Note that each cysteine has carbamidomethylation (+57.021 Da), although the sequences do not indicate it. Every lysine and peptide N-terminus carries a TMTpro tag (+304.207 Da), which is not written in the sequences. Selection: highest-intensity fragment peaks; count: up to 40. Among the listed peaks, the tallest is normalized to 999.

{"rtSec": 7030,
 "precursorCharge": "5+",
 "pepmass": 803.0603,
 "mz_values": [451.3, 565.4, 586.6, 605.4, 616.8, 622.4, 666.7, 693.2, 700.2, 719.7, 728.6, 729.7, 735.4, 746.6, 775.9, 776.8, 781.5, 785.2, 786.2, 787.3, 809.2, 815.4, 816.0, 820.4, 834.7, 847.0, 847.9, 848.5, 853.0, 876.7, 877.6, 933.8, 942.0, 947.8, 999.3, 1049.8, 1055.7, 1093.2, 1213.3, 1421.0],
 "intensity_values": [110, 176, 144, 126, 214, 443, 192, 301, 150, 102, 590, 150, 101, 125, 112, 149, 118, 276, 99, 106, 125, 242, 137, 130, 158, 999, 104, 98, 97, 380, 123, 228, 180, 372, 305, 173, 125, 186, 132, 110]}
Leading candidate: LLESKEELDSLMTDETIANVPILILGNK
P(correct): 99%
Calculated monoisotopic mass: 4010.2683 Da; Error: -0.8 ppm; Backbone bonds with an ion: 13 of 27; Protein: Small COPII coat GTPase SAR1B (SAR1B, Q9Y6B6); Protein's organism: Homo sapiens; Precursor neutral mass: 4010.265 Da; Order not fixed by the main ion series: L1-L8, D9-L11, D14-T16, N19-V20, P21-L23
Annotated peaks: 451.3 y1; 565.4 y2; 586.6 y8(2+); 605.4 y3-NH3; 622.4 y3; 693.2 y10(2+); 728.6 y11(2+); 735.4 y4; 775.9 b8(2+); 785.2 y12(2+); 848.5 y5; 933.8 b11(2+); 999.3 b12(2+); 1049.8 b13(2+); 1213.3 b16-H2O(2+); 1421.0 b20(2+)

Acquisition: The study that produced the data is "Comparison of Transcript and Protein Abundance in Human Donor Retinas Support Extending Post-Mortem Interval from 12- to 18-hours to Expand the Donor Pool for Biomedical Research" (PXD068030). The sample material stems from Homo sapiens. Experimental condition: material: retina (macular punch inferior to fovea); mixed in multiplex: post-mortem interval 12 h and 18 h, 7 donors; fraction: high pH fraction 33% acetonitrile. The proteins underwent trypsin digestion. Run on Orbitrap Eclipse, fragmented with CID. Expect fragment mass errors of up to 0.5 m/z.